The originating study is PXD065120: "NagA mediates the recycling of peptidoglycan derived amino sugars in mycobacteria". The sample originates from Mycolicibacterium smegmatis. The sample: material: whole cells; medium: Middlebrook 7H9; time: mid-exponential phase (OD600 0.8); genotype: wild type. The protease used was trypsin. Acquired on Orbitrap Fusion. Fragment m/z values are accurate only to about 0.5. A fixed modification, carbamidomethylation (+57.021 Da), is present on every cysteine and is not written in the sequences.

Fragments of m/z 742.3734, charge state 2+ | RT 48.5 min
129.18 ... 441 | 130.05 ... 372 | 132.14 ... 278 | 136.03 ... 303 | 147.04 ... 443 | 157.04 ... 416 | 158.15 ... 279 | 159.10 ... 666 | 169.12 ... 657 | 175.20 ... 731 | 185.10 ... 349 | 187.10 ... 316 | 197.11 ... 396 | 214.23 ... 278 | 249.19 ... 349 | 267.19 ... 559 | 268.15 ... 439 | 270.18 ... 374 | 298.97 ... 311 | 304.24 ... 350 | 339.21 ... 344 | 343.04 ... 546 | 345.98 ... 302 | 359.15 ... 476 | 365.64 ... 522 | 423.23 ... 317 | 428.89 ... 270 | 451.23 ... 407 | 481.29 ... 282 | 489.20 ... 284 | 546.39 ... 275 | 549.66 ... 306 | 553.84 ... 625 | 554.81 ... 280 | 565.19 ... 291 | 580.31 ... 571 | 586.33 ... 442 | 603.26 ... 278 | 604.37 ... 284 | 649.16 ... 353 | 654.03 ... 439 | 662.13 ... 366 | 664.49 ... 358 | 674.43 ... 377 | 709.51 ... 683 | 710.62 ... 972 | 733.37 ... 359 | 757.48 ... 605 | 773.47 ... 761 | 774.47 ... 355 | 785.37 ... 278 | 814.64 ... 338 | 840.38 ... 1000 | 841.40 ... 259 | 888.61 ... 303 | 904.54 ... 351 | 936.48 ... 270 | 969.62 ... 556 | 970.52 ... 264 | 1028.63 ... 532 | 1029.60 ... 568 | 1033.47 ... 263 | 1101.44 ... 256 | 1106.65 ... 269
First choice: LAEHEM(ox)PGLMALR (moderate, 70%); alternatively LAEHEMPGLM(ox)ALR (very weak, 25%)
Too few site-determining ions to place the modification firmly.
Source protein: Adenosylhomocysteinase (ahcY, A4ZHR8); Position in protein: 31-43; Protein's organism: Mycolicibacterium smegmatis; Neutral mass: 1482.732 Da
Fragment ions (best match):
ion	m/z
a2 or y1-H2O	157.04
y1	175.20
b2	185.10
y2-H2O	270.18
y3	359.15
b4	451.23
b5	580.31
y5	603.26
precursor-H2O^2	733.37
y7	757.48
y8	904.54
y9	1033.47